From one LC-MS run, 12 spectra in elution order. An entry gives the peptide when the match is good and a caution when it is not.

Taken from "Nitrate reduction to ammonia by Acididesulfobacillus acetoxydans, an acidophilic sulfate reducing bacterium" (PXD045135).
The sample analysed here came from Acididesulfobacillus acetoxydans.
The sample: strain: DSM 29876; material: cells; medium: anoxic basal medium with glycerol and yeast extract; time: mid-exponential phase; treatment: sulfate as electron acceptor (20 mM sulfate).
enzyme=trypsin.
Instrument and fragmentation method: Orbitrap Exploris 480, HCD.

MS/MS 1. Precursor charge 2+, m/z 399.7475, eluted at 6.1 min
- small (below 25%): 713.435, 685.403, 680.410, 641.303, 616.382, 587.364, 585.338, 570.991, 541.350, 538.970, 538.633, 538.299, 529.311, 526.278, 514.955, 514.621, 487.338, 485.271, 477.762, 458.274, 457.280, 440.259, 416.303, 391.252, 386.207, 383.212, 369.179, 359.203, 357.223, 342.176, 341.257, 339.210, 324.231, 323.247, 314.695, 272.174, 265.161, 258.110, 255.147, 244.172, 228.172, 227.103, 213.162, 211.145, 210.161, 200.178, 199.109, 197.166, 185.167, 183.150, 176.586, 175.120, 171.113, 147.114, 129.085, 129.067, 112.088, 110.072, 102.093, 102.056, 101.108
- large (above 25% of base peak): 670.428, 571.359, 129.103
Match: IGVPERK [probable, 90%]
Peak identities: imm(K) 101.108, imm(E) 102.056, imm(R-NH3) 112.088, y1-H2O+ 129.103, y1+ 147.114, b2+ 171.113, y4++ 265.161, y5++ 314.695, y4+ 529.311, y6+ 685.403
Apparently also in the isolation window: KVLVSPR/2 at m/z 399.77, with y1+ 175.120, b2+ 228.172, y2+ 272.174, b3+ 341.257, y3+ 359.203, y4+ 458.274, y5+ 571.359, y6+ 670.428

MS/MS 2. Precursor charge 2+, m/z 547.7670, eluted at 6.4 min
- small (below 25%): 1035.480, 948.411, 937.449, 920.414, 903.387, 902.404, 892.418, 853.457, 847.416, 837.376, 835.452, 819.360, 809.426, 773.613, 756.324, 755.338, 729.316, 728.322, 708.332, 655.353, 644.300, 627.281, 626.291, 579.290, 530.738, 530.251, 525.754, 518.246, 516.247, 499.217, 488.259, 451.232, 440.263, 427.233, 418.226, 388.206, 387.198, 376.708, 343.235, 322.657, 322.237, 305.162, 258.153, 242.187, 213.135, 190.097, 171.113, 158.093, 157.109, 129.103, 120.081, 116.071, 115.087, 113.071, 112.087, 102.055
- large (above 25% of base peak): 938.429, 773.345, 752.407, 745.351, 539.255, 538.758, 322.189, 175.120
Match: RTEEQEFR [confident, 99%]
Peak identities: imm(E) 102.055, imm(R-NH3) 112.087, imm(F) 120.081, y1-H2O+ 157.109, y1-NH3+ 158.093, y1+ 175.120, b2+ 258.153, y2-NH3+ 305.162, y2+ 322.189, b5++ 322.657, b3+ 387.198, y3+ 451.232, b4-NH3+ 499.217, b4+ 516.247, prec-H2O++ 538.758, prec-NH3++ 539.255, y4+ 579.290, b5-H2O+ 626.291, b5-NH3+ 627.281, b5+ 644.300, y5+ 708.332, a6+ 745.351, b6-H2O+ 755.338, b6-NH3+ 756.324, b6+ 773.345, y6-H2O+ 819.360, y6+ 837.376, a7+ 892.418, b7-H2O+ 902.404, b7-NH3+ 903.387, b7+ 920.414, y7+ 938.429
Apparently also in the isolation window: LKTPSQPPAR/2 at m/z 547.82, with b2+ 242.187, b3+ 343.235, y4+ 440.263, y6+ 655.353, y7+ 752.407, y8+ 853.457

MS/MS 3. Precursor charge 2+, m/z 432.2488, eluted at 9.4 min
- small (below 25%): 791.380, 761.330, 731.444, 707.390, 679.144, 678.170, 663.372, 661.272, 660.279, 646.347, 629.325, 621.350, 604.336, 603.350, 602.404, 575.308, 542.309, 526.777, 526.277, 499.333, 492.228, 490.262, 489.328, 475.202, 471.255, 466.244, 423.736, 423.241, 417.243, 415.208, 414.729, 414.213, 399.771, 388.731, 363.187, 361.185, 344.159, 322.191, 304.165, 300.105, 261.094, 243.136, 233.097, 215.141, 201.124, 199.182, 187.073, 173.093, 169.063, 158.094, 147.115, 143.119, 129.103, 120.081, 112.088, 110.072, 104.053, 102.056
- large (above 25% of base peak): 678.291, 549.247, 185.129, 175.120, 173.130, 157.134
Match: SLANRFR [likely, 80%] / anything else [unlikely, 20%]
Peak identities: imm(R-NH3) 112.088, imm(F) 120.081, y1-NH3+ 158.094, a2+ 173.130, y1+ 175.120, b2+ 201.124, y2+ 322.191, y6++ 388.731, prec-H2O++ 423.241, prec-NH3++ 423.736, b5+ 542.309, y4-NH3+ 575.308, y5-NH3+ 646.347, y5+ 663.372
Apparently also in the isolation window: AIEGMGER/2 at m/z 431.71, with b2+ 185.129, y2+ 304.165, y3+ 361.185, y4+ 492.228, y5+ 549.247, y6+ 678.291, y7+ 791.380

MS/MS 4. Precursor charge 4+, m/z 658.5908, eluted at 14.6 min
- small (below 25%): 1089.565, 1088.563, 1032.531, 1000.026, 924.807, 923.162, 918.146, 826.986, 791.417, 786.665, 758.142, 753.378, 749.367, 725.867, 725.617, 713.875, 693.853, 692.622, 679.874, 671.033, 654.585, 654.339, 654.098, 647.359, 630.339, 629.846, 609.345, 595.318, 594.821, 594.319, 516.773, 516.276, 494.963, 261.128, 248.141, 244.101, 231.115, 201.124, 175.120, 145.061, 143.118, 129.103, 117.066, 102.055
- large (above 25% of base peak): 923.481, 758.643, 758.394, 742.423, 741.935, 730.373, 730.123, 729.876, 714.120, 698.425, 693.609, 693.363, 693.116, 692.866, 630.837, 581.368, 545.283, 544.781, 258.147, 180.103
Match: QFEESADGDGLSPHPGAARPVLRPK [probable, 90%]
Peak identities: imm(E) 102.055, y1-H2O+ 129.103, a2+ 248.141, y14+++ 494.963, y11++ 581.368, y19+++ 647.359, prec-H2O++++ 654.098, prec-NH3++++ 654.339, prec-NH3++++ isotope 654.585, y20+++ 671.033, y13++ 698.425, y14++ 741.935, y16++ 826.986

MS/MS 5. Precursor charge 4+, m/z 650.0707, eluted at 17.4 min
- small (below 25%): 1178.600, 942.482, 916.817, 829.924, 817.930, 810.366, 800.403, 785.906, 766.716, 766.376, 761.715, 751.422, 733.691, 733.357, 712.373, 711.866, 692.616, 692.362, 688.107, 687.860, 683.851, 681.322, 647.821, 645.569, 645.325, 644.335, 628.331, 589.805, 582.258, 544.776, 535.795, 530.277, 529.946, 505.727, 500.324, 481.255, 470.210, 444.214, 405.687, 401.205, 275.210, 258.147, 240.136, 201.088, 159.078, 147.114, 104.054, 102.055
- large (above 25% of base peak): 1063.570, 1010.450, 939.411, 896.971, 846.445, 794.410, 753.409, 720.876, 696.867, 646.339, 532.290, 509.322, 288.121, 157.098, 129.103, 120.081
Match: TDVHEVEEAFGQGQKGSSAMPHKK [confident, 99%]
Peak identities: imm(E) 102.055, imm(M) 104.054, imm(F) 120.081, y1-H2O+ 129.103, y1+ 147.114, SA internal 159.078, EA internal 201.088, y2+ 275.210, b7++ 405.687, b8++ 470.210, b9++ 505.727, y4+ 509.322, y15+++ 529.946, y15+++ isotope 530.277, y10++ 535.795, b5+ 582.258, y12++ 628.331, prec-H2O++++ 645.569, b6+ 681.322, y13-NH3++ 683.851, y13++ 692.362, y14-H2O++ 711.866, y14-NH3++ 712.373, y14++ 720.876, y15-NH3++ 785.906, y15++ 794.410, b7+ 810.366, y16++ 829.924, b8+ 939.411, y9+ 942.482, b9+ 1010.450
Apparently also in the isolation window: GVTGEITIDPNTHNPQKK/3 at m/z 650.34, with b2+ 157.098, b3+ 258.147, b5+ 444.214, y4+ 500.324, y6+ 751.422, y9+ 1063.570, y10+ 1178.600

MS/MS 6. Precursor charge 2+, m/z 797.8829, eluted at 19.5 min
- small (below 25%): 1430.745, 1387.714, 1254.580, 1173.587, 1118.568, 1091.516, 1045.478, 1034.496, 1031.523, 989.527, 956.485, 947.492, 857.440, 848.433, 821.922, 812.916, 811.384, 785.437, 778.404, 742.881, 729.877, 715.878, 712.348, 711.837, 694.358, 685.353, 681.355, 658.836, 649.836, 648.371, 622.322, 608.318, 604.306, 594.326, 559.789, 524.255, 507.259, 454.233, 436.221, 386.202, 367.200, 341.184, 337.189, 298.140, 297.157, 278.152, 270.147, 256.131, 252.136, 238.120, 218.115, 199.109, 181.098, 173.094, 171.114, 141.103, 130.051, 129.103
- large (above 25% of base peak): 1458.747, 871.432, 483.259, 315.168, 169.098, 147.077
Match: TAPAYGYPGGGADLER [probable, 90%]
Peak identities: b2+ 173.094, b3-H2O+ 252.136, b3+ 270.147, b4+ 341.184, y9++ 436.221, y14++ 711.837, y9+ 871.432, y10+ 1034.496, b12-H2O+ 1045.478, y11+ 1091.516, y12+ 1254.580
Apparently also in the isolation window: ATIKYAHGFEPTAAPSAPTPAPAQ/3 at m/z 798.75, with y1+ 147.077, y2+ 218.115, y3+ 315.168, y5+ 483.259, b6+ 648.371, b7+ 785.437, b9+ 989.527, b10+ 1118.568, b13+ 1387.714, b14+ 1458.747

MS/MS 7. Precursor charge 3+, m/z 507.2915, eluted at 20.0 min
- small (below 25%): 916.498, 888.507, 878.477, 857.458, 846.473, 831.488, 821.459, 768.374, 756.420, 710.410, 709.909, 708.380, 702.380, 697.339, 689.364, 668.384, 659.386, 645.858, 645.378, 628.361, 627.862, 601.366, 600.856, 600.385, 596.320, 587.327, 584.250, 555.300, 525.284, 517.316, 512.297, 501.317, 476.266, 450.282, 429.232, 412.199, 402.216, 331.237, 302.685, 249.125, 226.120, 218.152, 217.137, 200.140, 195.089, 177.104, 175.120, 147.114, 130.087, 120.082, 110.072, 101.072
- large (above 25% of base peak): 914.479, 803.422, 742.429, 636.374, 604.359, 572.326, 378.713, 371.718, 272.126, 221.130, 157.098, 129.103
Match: TFANRVNIPGFRK [confident, 99%]
Peak identities: imm(F) 120.082, y1-H2O+ 129.103, y1-NH3+ 130.087, y1+ 147.114, y3-NH3++ 217.137, a2+ 221.130, b2+ 249.125, y5++ 302.685, b7++ 402.216, y3+ 450.282, y5-NH3+ 587.327, y10++ 600.856, y5+ 604.359, y11-NH3++ 627.862, y11++ 636.374, y12++ 709.909, y12++ isotope 710.410, b7+ 803.422, y7+ 831.488, a8+ 888.507, b8+ 916.498

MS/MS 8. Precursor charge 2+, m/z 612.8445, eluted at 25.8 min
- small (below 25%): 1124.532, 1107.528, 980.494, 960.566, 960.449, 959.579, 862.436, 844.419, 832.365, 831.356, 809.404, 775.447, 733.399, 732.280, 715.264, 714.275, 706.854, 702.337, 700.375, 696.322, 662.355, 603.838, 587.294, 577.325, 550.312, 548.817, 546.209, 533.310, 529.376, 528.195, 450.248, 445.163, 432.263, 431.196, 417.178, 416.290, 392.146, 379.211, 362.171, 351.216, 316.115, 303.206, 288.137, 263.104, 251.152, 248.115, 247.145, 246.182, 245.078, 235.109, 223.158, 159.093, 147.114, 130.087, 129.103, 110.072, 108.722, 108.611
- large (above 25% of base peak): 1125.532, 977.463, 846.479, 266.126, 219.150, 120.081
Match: AGHLAMDILGVK [confident, 99%]
Peak identities: imm(H) 110.072, y1-H2O+ 129.103, y1-NH3+ 130.087, y1+ 147.114, y2+ 246.182, b3-H2O+ 248.115, b3+ 266.126, y3+ 303.206, a4+ 351.216, b4+ 379.211, y4+ 416.290, LAMD internal 431.196, b5+ 450.248, y5+ 529.376, y10++ 548.817, y11++ 577.325, prec-H2O++ 603.838, b7+ 696.322, y7+ 775.447, b8+ 809.404, y8+ 846.479
Apparently also in the isolation window: VFDEAETWVK/2 at m/z 612.30, with b2+ 247.145, b3+ 362.171, y3+ 432.263, y4+ 533.310, y5+ 662.355, y7+ 862.436, y8+ 977.463, y9+ 1124.532

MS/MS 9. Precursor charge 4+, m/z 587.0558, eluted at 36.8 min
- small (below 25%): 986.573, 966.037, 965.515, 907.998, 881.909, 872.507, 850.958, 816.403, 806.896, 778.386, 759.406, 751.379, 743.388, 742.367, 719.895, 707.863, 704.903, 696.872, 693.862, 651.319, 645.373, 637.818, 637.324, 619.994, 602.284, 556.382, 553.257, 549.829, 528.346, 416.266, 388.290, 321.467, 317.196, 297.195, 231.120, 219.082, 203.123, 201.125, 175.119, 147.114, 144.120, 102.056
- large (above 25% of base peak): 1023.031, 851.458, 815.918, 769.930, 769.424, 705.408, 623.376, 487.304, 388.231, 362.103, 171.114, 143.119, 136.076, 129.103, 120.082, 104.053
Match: AVMDDLYEYFGRTDLPAKLK [probable, 90%]
Peak identities: imm(E) 102.056, imm(M) 104.053, imm(F) 120.082, y1-H2O+ 129.103, imm(Y) 136.076, a2+ 143.119, a2+ isotope 144.120, y1+ 147.114, b2+ 171.114, PAK internal 297.195, MDD internal 362.103, y3+ 388.290, y10++ 549.829, y5+ 556.382, y11++ 623.376, y12++ 704.903, y13++ 769.424, y13++ isotope 769.930, y14++ 850.958

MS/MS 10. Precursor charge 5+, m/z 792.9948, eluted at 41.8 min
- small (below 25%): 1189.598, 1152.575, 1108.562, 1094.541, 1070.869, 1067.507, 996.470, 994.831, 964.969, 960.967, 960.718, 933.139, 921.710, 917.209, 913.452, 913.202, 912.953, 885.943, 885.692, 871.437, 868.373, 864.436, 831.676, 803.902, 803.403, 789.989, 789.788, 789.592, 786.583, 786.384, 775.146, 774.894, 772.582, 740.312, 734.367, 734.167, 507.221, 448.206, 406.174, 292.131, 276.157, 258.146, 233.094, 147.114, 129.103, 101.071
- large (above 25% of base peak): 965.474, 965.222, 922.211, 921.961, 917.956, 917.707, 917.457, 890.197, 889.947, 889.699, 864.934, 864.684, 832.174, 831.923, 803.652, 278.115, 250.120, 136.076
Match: NYQTMLDLNAGKGPVYMRTEEAIANLAKQYEGDEK [probable, 90%]
Peak identities: imm(Q) 101.071, y1-H2O+ 129.103, imm(Y) 136.076, y1+ 147.114, a2+ 250.120, y2-H2O+ 258.146, y2+ 276.157, b2+ 278.115, b3+ 406.174, y4+ 448.206, b4+ 507.221, y6+ 740.312, prec-NH3^5 789.592, prec-NH3^5 isotope 789.788, prec-NH3^5 2nd isotope 789.989, y7+ 868.373, y23+++ 871.437, y25+++ 933.139, b26+++ 965.474, y27+++ 994.831, y8+ 996.470, y9+ 1067.507, y29+++ 1070.869, y30+++ 1108.562

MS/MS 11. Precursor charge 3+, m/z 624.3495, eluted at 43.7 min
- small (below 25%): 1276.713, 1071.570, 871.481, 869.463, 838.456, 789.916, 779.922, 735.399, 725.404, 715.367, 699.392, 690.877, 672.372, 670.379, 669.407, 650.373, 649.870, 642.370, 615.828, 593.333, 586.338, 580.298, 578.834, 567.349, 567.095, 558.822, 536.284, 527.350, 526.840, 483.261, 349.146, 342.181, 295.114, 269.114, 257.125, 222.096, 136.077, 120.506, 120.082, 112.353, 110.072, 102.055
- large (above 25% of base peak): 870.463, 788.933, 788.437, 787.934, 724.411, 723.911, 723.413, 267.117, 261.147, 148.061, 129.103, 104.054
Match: QAAITKEISEIVGGAAALE [probable, 90%]
Peak identities: imm(E) 102.055, y1+ 148.061, y2+ 261.147, b10++ 536.284, b12++ 642.370, b14-NH3++ 690.877, b14++ 699.392, b7-H2O+ 724.411, y15-H2O++ 735.399, b10+ 1071.570

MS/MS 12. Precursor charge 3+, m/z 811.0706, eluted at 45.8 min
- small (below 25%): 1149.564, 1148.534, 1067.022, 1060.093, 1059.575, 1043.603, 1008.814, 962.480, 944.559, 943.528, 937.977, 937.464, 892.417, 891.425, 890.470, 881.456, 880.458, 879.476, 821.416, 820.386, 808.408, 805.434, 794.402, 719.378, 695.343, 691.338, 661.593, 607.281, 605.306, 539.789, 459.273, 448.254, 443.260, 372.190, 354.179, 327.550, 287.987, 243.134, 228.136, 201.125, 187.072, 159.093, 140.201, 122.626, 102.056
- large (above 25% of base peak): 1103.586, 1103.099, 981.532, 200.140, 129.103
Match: EGIEELENQLKAWAEGADSVSR [probable, 90%]
Peak identities: a1+ 102.056, imm(W) 159.093, b2+ 187.072, y4+ 448.254, y7+ 691.338, y8+ 820.386, y9+ 891.425, y17++ 937.464, y11+ 1148.534